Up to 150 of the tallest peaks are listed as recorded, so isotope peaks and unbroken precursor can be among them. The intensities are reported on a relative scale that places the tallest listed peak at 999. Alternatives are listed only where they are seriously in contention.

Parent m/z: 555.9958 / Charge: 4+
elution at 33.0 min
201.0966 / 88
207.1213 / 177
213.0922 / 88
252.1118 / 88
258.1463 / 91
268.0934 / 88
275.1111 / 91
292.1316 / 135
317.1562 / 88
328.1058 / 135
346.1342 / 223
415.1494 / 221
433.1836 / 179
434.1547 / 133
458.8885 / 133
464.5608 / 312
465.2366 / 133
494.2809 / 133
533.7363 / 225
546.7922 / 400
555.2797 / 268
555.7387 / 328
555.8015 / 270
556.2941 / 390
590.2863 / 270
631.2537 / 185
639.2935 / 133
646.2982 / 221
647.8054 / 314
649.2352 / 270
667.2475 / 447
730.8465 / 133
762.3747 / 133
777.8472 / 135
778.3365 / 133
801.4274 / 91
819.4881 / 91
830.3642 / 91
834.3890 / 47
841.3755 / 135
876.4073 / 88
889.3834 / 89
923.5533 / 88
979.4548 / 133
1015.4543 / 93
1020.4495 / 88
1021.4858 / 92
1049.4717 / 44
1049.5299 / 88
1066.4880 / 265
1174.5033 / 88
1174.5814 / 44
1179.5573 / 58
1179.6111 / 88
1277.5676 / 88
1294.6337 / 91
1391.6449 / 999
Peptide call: YASSEEYPDLSQHNNHMAK
Certainty: fairly high, 90%
Modified residues: none
Calculated mass: 2219.9542 Da
Precursor error: -0.0 ppm
Intensity explained: 40%
Cleavages seen: 6 of 18
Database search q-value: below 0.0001
Residues whose order the peaks leave open: Y1-E6, Q12-K19
Labelled peaks:
1391.6449 y12
667.2475 b6
647.8054 y11++
464.5608 y12+++
590.2863 y10++
649.2352 b6-H2O
1066.4880 y9
533.7363 y9++
292.1316 y5-NH3++
777.8472 y13++
639.2935 y11-NH3++
979.4548 y8
1020.4495 y18-H2O++
1277.5676 y11-NH3
1179.5573 y10
1049.4717 y9-NH3

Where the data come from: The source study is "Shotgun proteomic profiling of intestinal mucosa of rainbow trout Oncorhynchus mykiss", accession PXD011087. The sample was taken from Oncorhynchus mykiss. Recorded for this sample: material: posterior intestinal mucosa; treatment: Yersinia ruckeri biotype 2 (A7959-11) bath exposure; time: 3 days post exposure; extract: FASP tryptic digest. Digestion protease: trypsin. Source instrument: TripleTOF 5600.